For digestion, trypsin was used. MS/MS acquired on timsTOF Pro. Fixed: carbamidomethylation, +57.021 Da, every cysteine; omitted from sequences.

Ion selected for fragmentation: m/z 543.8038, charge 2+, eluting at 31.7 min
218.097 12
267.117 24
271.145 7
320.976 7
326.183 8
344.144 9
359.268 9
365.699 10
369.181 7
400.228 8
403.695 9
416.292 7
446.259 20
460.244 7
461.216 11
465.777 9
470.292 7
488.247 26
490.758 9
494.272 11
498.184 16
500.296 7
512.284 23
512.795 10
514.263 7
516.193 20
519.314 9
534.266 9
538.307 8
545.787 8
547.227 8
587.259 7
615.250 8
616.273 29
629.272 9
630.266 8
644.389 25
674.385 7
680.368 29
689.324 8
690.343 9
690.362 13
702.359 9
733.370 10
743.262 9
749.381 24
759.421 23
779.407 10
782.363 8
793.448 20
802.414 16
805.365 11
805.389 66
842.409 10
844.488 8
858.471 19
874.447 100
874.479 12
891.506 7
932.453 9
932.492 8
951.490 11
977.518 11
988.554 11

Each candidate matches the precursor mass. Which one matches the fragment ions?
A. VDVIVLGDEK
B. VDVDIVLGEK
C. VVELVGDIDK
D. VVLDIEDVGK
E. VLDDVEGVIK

The answer is VLDDVEGVIK, option E.

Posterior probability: 99%
Peak assignments:
mz,ion
359.27,y3 +VIK
416.29,y4 +G
644.39,y6 +VE
759.42,y7 +D
874.45,y8 +D
494.27,y9++ +L